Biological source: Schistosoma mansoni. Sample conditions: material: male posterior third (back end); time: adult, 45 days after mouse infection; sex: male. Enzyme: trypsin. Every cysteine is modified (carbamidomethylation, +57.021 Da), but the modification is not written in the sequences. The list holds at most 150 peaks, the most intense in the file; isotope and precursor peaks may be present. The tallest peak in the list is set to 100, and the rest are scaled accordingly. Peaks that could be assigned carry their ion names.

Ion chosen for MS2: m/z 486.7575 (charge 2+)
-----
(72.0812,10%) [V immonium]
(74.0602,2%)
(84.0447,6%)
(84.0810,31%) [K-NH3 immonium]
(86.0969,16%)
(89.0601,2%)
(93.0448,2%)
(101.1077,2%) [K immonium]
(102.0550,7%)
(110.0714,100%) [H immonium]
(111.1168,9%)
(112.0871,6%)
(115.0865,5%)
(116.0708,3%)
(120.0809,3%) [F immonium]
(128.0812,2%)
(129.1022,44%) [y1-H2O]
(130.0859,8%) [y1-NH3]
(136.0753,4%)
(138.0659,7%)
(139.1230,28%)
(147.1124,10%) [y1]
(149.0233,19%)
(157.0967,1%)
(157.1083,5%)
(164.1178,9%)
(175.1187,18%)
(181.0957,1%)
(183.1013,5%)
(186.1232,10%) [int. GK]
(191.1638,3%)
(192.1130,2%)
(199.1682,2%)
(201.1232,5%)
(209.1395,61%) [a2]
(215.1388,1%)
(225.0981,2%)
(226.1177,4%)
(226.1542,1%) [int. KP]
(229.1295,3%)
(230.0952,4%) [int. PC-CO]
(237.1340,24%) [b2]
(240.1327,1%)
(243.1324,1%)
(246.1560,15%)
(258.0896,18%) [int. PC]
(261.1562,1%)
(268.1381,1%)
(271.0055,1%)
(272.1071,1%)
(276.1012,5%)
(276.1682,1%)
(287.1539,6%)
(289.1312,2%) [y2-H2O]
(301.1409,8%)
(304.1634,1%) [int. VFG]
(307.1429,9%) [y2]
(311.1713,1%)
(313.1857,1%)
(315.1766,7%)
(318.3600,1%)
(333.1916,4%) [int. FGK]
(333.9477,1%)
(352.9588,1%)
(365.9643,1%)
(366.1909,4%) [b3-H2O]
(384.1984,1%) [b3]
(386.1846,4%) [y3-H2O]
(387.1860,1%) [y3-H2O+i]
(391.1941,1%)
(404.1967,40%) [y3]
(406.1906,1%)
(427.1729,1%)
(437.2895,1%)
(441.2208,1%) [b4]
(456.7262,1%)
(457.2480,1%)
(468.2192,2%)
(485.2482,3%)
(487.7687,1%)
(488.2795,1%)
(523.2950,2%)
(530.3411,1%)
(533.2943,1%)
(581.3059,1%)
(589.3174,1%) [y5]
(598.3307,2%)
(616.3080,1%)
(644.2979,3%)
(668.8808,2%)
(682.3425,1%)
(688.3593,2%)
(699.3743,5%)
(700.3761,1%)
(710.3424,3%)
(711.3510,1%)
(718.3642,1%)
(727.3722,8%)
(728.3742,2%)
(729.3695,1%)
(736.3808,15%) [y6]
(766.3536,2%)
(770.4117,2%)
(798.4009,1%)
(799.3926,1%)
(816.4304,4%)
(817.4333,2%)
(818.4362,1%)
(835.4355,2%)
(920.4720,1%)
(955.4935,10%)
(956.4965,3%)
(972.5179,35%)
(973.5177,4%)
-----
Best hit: HVFGKPCK (99%)
Mods: only the fixed ones
Calculated mass: 971.5011 Da
Precursor error: -0.7 ppm
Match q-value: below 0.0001
Protein: Coronin (A0A3Q0KCF9)
Precursor neutral mass: 971.500 Da
Residues whose order the peaks leave open: H1-V2